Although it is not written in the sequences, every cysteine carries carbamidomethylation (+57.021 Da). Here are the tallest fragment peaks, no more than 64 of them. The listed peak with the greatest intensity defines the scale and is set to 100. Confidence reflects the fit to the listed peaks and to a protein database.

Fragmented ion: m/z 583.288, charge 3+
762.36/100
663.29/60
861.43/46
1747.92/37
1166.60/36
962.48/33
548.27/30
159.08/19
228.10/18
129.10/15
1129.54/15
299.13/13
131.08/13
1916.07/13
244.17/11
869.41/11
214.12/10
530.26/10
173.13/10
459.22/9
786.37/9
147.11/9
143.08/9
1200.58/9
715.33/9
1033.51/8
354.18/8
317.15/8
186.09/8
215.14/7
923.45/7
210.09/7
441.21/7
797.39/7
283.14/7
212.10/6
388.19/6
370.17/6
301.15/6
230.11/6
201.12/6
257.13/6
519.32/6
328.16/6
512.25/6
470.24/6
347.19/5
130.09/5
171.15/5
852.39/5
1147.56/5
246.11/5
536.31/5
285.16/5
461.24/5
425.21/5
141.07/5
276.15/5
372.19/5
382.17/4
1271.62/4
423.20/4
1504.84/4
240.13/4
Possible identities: {"ASSAAAAANATVVDSNAEK": "99%"}
Elemental formula: C70H118N22O30
Calculated monoisotopic mass: 1746.8384 Da
Bonds covered: 16 of 18
Precursor neutral mass: 1746.842 Da
Order not fixed by the main ion series: A1-S2
Ion assignments: 147.11 (y1 +K), 276.15 (y2 +E), 347.19 (y3 +A), 461.24 (y4 +N), 548.27 (y5 +S), 663.29 (y6 +D), 762.36 (y7 +V), 861.43 (y8 +V), 962.48 (y9 +T), 1033.51 (y10 +A), 1147.56 (y11 +N), 159.08 (b2 +AS), 246.11 (b3 +S), 317.15 (b4 +A), 459.22 (b6 +AA), 530.26 (b7 +A), 715.33 (b9 +AN), 786.37 (b10 +A), 1200.58 (b14), 129.10 (y1-H2O), 130.09 (y1-NH3), 1129.54 (y11-H2O), 1271.62 (y13-H2O), 141.07 (b2-H2O), 228.10 (b3-H2O), 299.13 (b4-H2O), 370.17 (b5-H2O), 441.21 (b6-H2O), 512.25 (b7-H2O), 869.41 (b11-H2O), 131.08 (a2), 143.08 (int AA), 173.13 (int TV-CO), 186.09 (int AN), 201.12 (int TV), 212.10 (int SAA-H2O), 214.12 (int AAA), 230.11 (int SAA), 257.13 (int AAN), 285.16 (int AAAA), 301.15 (int SAAA), 328.16 (int AAAN)

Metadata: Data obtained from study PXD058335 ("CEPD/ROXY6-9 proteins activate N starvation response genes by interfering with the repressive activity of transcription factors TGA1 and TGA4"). Sample source (organism): Arabidopsis thaliana. Experimental condition: strain: Col-0; material: root; treatment: biotin 150 µM, 1 h; extract: streptavidin pull-down of biotinylated proteins. Proteins were subjected to digestion with trypsin. The data come from Q Exactive HF. Where isotope peaks gave a fragment's charge, it was converted to its singly charged m/z.